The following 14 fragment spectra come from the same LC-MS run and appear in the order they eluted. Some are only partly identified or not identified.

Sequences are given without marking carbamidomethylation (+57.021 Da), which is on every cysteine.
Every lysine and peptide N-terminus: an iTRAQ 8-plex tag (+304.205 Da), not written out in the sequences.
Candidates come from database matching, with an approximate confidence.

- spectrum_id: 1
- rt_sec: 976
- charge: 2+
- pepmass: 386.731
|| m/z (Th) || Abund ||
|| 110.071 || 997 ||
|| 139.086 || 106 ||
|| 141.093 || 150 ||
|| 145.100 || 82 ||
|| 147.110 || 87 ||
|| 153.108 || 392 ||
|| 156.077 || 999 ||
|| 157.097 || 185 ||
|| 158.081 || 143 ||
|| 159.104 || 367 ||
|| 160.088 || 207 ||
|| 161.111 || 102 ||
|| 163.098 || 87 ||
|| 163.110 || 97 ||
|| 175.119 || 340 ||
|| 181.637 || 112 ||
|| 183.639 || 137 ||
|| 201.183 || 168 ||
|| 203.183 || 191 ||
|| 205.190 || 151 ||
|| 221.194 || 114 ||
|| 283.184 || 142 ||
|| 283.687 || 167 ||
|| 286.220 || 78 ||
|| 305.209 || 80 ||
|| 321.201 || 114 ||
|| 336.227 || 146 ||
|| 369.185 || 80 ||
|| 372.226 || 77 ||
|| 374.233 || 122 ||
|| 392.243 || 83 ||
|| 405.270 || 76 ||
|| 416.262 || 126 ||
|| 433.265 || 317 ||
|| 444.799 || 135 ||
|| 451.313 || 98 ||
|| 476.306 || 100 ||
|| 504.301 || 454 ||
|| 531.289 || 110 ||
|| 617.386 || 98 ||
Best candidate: unidentified

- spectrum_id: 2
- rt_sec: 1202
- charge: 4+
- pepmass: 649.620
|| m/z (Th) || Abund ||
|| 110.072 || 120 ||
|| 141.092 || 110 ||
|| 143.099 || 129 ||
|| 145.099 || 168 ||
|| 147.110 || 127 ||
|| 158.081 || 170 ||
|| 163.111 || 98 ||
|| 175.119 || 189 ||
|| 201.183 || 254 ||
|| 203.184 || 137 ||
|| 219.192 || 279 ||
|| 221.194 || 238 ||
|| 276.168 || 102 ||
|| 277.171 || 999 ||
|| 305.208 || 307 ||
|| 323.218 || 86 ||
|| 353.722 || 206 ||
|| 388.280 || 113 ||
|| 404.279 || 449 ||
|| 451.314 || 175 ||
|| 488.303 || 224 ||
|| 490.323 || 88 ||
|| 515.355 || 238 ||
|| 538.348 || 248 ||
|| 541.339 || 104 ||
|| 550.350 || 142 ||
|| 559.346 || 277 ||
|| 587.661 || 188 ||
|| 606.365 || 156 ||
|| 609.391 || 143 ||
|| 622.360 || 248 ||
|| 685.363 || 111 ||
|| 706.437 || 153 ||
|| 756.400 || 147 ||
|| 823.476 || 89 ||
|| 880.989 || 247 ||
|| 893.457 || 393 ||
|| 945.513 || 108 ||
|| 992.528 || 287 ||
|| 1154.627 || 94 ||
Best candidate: KRPPSATPSDDEPASK
Estimated probability: 0.85
Molecular formula: C91[13C]21H187N30[15N]3O36
Interpreted peaks: 538.35 y2, 880.99 b11++, 353.72 y4++, 587.66 b11+++, 451.31 y1, 706.44 y4, 609.39 y3, 945.51 b12++, 823.48 b10++

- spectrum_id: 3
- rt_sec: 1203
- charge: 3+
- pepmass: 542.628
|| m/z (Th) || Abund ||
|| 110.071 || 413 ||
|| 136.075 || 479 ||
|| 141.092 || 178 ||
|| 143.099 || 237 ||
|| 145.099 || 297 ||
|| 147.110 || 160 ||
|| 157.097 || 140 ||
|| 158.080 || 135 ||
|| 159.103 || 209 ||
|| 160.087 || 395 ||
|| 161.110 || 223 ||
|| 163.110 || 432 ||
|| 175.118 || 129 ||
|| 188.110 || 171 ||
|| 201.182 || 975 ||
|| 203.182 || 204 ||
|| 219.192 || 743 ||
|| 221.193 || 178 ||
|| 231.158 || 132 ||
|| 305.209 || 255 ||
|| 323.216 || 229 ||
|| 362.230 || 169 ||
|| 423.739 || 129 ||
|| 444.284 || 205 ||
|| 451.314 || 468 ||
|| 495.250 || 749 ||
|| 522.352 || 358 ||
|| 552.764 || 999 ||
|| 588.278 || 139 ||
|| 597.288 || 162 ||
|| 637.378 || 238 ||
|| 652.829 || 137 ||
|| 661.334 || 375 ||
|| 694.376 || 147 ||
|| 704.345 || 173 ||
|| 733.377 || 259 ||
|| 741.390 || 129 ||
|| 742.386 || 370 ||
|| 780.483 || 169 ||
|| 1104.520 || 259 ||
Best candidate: RYSYDDAK
Estimated probability: 0.65
Interpreted peaks: 552.76 b6++, 495.25 b5++, 136.08 imm Y, 451.31 y1, 522.35 y2, 1104.52 b6, 305.21 cleaved tag, 637.38 y3, 694.38 b3-NH3, 588.28 b7++, 231.16 b1++

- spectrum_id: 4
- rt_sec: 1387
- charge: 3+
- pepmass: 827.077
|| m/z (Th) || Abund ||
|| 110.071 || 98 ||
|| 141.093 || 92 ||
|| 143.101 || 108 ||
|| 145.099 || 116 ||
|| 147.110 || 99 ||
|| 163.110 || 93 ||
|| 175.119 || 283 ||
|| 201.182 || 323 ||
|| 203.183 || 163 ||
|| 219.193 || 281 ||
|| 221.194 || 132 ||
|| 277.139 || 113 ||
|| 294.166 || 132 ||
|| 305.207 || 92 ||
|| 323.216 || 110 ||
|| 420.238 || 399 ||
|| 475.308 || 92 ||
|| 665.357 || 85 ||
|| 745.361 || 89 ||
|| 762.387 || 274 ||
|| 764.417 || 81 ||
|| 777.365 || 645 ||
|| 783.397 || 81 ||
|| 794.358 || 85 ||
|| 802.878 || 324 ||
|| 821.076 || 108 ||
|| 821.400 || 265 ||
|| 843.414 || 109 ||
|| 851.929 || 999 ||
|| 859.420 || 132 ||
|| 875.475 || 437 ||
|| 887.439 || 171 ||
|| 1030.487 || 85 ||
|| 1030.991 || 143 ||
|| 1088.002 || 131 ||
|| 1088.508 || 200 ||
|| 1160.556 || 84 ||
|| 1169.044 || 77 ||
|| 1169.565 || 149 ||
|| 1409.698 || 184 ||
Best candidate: no reliable match

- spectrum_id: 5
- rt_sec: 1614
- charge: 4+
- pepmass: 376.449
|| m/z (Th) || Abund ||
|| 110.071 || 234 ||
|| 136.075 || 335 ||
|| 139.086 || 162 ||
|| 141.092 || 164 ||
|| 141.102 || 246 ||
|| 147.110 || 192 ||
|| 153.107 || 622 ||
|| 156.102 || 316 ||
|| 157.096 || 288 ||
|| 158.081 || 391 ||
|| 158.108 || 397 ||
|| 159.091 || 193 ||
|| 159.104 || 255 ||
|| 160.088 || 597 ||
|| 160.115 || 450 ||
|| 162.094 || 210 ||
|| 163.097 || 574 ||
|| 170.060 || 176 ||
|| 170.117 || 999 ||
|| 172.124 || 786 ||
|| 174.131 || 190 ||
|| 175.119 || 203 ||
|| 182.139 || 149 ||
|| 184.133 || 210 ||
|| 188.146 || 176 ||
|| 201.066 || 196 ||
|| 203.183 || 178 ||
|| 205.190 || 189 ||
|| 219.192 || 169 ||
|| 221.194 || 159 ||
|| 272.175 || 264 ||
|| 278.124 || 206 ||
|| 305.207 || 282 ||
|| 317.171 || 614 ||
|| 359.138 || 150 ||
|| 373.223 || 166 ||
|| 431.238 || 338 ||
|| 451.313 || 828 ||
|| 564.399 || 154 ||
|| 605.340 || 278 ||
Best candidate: none found

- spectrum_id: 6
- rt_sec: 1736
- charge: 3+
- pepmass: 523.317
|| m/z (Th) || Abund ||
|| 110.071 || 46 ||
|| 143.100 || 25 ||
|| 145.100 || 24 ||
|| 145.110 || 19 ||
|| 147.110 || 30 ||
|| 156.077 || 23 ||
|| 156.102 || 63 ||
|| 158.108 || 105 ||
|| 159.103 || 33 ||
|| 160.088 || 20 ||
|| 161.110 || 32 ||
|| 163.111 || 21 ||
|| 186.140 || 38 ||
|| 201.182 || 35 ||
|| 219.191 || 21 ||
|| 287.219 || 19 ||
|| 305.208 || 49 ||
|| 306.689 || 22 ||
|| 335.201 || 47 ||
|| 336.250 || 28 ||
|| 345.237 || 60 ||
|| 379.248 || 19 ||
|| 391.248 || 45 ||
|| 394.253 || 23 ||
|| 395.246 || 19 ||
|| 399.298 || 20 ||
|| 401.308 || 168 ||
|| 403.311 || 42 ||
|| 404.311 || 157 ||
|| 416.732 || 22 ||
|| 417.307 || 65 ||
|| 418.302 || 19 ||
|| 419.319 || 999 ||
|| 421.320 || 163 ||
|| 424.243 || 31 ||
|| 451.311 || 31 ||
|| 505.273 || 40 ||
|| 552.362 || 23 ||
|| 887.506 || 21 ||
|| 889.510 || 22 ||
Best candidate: IGHGYAITK
Estimated probability: 0.90
Molecular formula: C58[13C]14H118N18[15N]2O18
Interpreted peaks: 305.21 cleaved tag, 335.20 b4++, 110.07 imm H, 451.31 y1, 552.36 y2, 416.73 b5++, 306.69 b3++

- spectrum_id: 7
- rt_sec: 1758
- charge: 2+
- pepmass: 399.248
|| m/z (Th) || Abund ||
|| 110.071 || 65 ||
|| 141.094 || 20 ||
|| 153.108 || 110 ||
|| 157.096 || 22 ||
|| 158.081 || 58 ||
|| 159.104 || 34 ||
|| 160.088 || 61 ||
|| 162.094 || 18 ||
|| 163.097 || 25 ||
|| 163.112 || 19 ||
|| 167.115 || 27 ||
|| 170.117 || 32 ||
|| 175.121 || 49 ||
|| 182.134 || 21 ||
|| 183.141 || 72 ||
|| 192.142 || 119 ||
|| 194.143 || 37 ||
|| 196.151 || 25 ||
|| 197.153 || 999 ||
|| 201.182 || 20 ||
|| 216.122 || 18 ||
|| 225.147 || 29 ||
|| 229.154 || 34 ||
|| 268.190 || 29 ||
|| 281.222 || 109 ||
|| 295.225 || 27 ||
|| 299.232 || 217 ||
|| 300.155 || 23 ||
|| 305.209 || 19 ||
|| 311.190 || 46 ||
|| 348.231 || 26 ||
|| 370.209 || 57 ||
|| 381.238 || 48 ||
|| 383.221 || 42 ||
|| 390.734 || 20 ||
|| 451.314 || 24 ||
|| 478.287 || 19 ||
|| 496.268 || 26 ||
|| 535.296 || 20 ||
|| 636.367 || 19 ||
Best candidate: not identified

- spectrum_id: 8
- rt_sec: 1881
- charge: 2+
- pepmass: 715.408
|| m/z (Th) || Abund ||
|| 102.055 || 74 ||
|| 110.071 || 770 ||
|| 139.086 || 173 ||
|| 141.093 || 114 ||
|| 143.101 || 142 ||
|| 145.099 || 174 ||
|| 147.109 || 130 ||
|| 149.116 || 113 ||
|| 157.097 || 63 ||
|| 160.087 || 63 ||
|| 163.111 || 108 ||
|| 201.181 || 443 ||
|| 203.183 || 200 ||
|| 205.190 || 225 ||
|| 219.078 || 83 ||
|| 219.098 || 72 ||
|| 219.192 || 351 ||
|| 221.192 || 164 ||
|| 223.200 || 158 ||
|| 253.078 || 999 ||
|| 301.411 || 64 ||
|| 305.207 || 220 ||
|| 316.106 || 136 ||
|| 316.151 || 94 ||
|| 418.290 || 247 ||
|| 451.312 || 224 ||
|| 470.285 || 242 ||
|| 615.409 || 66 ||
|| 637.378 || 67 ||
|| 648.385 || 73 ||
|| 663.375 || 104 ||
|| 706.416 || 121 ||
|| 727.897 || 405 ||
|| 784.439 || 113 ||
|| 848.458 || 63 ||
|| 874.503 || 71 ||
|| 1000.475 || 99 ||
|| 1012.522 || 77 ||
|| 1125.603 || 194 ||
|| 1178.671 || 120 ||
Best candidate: LTEAEMK
Estimated probability: 0.65
Interpreted peaks: 418.29 b1, 451.31 y1, 706.42 prec-H2O++, 1012.52 y6, 102.06 imm E, 648.39 b3, 848.46 b5

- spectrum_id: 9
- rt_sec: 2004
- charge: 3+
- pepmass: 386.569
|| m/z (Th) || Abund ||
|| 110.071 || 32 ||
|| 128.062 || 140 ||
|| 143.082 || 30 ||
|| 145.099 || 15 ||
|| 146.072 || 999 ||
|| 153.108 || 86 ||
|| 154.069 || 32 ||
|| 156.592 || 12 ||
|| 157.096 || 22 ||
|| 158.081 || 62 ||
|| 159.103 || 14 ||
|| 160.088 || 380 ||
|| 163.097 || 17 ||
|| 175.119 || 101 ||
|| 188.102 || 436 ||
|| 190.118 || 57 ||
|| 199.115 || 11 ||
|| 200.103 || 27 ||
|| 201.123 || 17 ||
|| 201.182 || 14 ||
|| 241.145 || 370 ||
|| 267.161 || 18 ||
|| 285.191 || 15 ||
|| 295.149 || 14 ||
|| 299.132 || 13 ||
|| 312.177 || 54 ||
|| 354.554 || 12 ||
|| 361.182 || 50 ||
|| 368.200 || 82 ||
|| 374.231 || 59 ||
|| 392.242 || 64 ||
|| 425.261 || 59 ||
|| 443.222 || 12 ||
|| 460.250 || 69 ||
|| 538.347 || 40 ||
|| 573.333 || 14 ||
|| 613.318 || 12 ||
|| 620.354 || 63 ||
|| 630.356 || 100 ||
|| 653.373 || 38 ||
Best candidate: SDLIHIR
Estimated probability: 0.20
Could also be: SPRSLHR picked at isotope +1 (prob. 0.15); SDLIIHR (prob. 0.15)
Interpreted peaks for the leading candidate: 175.12 y1, 392.24 b1, 620.35 b3, 425.26 y3, 538.35 y4, 110.07 imm H

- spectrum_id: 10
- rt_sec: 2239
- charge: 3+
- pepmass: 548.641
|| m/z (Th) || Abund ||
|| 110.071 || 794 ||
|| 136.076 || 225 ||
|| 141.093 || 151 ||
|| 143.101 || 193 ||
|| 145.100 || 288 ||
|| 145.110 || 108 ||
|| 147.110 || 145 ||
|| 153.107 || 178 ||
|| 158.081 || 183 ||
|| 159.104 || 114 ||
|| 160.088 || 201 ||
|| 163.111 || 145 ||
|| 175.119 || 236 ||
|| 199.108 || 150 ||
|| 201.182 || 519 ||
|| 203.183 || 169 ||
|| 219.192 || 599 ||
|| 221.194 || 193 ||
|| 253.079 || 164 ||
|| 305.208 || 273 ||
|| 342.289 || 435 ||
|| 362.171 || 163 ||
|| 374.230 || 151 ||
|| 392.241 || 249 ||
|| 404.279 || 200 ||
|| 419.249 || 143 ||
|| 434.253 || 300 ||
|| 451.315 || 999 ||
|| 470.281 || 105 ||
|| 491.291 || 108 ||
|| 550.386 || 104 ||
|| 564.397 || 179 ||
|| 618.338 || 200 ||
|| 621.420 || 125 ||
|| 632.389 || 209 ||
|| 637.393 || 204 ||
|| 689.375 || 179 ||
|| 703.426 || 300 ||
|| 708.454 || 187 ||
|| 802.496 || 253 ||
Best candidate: SPEAFDELK
Estimated probability: 0.85
Molecular formula: C60[13C]14H118N16[15N]2O23
Interpreted peaks: 451.32 y1, 305.21 cleaved tag, 392.24 b1, 618.34 b3, 689.38 b4, 564.40 y2

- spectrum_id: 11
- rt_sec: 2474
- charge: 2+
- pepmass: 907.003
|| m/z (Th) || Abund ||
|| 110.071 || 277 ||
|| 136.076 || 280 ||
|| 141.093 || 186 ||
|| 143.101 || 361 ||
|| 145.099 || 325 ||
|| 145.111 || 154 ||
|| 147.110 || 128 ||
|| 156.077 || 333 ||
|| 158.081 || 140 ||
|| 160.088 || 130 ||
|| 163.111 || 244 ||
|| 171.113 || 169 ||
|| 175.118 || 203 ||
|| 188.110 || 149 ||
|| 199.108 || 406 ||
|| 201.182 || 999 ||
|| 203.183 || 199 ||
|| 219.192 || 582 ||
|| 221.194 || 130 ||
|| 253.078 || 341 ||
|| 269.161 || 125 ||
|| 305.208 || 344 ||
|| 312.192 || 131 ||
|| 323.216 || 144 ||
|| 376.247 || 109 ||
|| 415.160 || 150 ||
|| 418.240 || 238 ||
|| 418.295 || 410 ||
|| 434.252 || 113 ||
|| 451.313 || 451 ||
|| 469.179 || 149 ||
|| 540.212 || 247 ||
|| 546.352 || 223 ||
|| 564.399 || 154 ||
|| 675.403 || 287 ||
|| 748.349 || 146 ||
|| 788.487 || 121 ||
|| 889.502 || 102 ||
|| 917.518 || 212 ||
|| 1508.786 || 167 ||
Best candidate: LQELEMENAK
Estimated probability: 0.80
Interpreted peaks: 451.31 y1, 418.30 b1, 675.40 b3, 546.35 b2, 917.52 b5, 788.49 b4

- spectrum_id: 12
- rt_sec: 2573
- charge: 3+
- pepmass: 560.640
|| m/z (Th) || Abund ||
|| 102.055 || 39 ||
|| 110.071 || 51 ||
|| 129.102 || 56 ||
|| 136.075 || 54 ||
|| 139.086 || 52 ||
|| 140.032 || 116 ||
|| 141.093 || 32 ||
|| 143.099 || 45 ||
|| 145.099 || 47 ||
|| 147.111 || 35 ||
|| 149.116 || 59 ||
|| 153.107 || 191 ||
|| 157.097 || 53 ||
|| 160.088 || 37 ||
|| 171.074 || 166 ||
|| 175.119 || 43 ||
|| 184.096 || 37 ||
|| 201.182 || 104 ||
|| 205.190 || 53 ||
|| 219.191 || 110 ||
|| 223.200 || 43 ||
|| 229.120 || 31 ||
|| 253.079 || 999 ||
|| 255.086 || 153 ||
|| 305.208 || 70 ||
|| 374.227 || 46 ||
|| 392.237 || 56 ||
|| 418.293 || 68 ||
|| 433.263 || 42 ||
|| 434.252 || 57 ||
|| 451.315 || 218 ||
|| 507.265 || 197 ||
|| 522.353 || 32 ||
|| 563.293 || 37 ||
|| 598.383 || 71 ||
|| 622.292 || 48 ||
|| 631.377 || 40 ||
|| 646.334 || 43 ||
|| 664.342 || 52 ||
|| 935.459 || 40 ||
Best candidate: EETVDGFFK
Estimated probability: 0.90
Molecular formula: C63[13C]14H118N16[15N]2O23
Interpreted peaks: 451.32 y1, 598.38 y2, 434.25 b1, 664.34 b3, 646.33 b3-H2O, 935.46 b6, 102.06 imm E, 563.29 b2

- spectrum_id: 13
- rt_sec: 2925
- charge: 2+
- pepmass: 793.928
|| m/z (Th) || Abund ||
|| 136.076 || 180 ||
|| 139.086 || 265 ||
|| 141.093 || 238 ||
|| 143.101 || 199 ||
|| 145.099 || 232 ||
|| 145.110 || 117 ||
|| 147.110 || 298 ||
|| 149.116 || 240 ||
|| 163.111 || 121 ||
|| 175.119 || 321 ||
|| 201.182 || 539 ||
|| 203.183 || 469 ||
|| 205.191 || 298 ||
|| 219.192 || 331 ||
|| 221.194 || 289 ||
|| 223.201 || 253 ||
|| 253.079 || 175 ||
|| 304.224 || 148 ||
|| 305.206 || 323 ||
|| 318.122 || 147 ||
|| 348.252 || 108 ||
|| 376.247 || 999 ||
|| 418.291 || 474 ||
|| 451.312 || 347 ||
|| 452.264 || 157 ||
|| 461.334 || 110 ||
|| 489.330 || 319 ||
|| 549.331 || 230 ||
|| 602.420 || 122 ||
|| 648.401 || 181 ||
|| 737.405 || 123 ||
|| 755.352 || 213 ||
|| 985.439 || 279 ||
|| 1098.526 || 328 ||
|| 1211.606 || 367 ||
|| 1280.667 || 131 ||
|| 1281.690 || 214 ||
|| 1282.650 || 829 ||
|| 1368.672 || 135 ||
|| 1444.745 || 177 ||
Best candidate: AILTELSGYCR
Estimated probability: 0.85
Molecular formula: C62[13C]7H115N18[15N]O21S
Interpreted peaks: 376.25 b1, 1211.61 y10, 1098.53 y9, 175.12 y1, 489.33 b2, 985.44 y8, 755.35 y6, 136.08 imm Y, 318.12 y2-NH3, 602.42 b3, 461.33 a2, 348.25 a1

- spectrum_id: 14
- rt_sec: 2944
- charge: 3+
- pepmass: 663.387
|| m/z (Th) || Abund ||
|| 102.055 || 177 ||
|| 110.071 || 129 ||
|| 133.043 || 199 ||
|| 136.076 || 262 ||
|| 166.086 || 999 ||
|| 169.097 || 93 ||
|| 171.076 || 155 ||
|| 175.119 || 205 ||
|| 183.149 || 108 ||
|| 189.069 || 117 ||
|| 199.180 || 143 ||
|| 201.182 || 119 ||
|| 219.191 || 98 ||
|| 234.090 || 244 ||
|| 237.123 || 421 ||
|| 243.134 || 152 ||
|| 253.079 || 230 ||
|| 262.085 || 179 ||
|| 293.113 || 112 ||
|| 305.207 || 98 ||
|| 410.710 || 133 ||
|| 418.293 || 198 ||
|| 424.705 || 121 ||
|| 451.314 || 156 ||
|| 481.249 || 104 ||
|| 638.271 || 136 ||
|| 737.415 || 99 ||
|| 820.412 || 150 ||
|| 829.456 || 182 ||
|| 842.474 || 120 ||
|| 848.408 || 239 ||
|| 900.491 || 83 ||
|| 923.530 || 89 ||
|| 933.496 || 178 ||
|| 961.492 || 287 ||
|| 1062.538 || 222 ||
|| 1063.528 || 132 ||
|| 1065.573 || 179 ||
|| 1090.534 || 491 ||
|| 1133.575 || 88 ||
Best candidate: INLSRDEVLELVQR
Estimated probability: 0.45
Could also be: IARSSVLGRHM[+15.9949]IATR (prob. 0.15)
Interpreted peaks for the leading candidate: 175.12 y1, 418.29 b1, 102.06 imm E, 737.42 b10++

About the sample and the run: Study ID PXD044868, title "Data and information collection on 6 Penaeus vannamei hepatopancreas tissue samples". Origin (species): Penaeus vannamei. Recorded for this sample: material: hepatopancreas; treatment: white spot syndrome virus infection; time: 12 h post infection. The sample was digested using trypsin. Spectra from Q Exactive HF.